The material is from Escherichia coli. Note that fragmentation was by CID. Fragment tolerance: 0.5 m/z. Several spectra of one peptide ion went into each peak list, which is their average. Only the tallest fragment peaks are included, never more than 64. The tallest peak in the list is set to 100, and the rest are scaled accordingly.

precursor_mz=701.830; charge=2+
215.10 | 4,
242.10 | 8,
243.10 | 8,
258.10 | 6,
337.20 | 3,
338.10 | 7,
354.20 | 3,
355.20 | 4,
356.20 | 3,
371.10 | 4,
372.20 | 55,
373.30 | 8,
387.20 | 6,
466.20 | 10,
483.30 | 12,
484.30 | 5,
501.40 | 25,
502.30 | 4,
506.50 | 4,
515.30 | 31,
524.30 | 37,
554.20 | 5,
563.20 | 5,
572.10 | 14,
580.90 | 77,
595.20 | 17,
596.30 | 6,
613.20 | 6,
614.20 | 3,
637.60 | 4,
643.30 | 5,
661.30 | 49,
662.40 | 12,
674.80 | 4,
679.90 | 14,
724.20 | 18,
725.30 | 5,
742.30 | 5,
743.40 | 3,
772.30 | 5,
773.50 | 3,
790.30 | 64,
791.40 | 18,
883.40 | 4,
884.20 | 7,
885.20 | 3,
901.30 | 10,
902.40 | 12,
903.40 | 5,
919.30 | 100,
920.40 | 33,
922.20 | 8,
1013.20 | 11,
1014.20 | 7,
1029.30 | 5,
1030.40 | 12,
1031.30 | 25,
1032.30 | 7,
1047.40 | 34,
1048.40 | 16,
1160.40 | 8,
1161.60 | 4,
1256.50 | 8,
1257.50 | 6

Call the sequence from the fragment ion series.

The precursor appears at m/z 701.830 with charge 2+; its neutral mass is 1401.645 Da.

From the C-terminus, the y series, with water plus one proton (19.018) as its origin:
y 372.20: +353.18 = an unread stretch
y 501.40: +129.20 = E
y 661.30: +159.90 = perhaps C + G (order unknown)
y 790.30: +129.00 = E
y 919.30: +129.00 = E
y 1047.40: +128.10 = K/Q
y 1160.40: +113.00 = L/I
Step from the final y ion to the whole peptide (MH+): 242.25 = perhaps E + L/I, or K/Q + N (order unknown)

The b ions, taken from the N-terminus, build up from a proton (1.007):
b2 243.10: +242.09 = perhaps E + L/I, or K/Q + N (order unknown)
b3 356.20: +113.10 = L/I
b5 613.20: +257.00 = perhaps A + W, or E + K/Q, or R + T (order unknown)
b6 742.30: +129.10 = E
b 902.40: +160.10 = perhaps C + G (order unknown)
b 1031.30: +128.90 = E
b 1256.50: +225.20 = perhaps K/Q + P (order unknown)
Gap between the last b ion and the whole peptide (MH+, less water): 128.14 = K/Q

Combined: {242.09}L(K/Q)EE{160.10}E{225.20}(K/Q). These steps give only the mass of each gap. L = Leu or Ile.

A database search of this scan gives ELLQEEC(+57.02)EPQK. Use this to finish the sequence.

EL weighs 242.127, for the gap of 242.09.
C(+57.02) weighs 160.031, for the gap of 160.10.
PQ weighs 225.111, for the gap of 225.20.
Total: 1401.645 Da calculated, 1401.645 Da from the precursor.

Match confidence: 99%
Ions assigned:
* 372.20 = y3
* 501.40 = y4
* 661.30 = y5
* 790.30 = y6
* 919.30 = y7
* 1047.40 = y8
* 524.30 = y8^2
* 1160.40 = y9
* 580.90 = y9^2
* 243.10 = b2
* 356.20 = b3
* 613.20 = b5
* 742.30 = b6
* 902.40 = b7
* 1031.30 = b8
* 1256.50 = b10
* 258.10 = y2-17
* 354.20 = y3-18
* 355.20 = y3-17
* 483.30 = y4-18
* 643.30 = y5-18
* 772.30 = y6-18
* 901.30 = y7-18
* 1030.40 = y8-17
* 515.30 = y8-18^2
* 338.10 = b3-18
* 466.20 = b4-18
* 595.20 = b5-18
* 724.20 = b6-18
* 215.10 = a2
* 373.30 = y3+i
* 502.30 = y4+i
* 614.20 = b5+i
* 662.40 = y5+i
* 791.40 = y6+i
* 903.40 = b7+i
* 920.40 = y7+i
* 1032.30 = b8+i
* 1048.40 = y8+i
* 1161.60 = y9+i
* 1257.50 = b10+i